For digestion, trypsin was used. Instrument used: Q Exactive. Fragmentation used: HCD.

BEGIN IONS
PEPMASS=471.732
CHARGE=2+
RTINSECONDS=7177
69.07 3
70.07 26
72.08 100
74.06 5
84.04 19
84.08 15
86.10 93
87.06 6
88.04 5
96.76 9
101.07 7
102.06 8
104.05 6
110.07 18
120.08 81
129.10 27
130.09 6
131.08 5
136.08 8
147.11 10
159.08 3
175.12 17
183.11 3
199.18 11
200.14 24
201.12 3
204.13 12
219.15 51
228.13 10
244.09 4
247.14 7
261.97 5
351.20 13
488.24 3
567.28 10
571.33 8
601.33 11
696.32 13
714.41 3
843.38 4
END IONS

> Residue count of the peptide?
Residues: 8.

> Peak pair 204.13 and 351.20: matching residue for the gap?
Taking the difference yields 147.07, in agreement with phenylalanine (F), residue mass 147.07.

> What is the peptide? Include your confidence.
1. VFETDFGK, probability 99%

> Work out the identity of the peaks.
m/z 147.11: y1+
m/z 204.13: y2+
m/z 351.20: y3+
m/z 567.28: y5+
m/z 696.32: y6+
m/z 843.38: y7+
m/z 247.14: b2+
m/z 129.10: y1-H2O+
m/z 130.09: y1-NH3+
m/z 219.15: a2+
m/z 72.08: imm(V)
m/z 74.06: imm(T)
m/z 84.04: imm(E-H2O)
m/z 84.08: imm(K-NH3)
m/z 88.04: imm(D)
m/z 102.06: imm(E)
m/z 120.08: imm(F)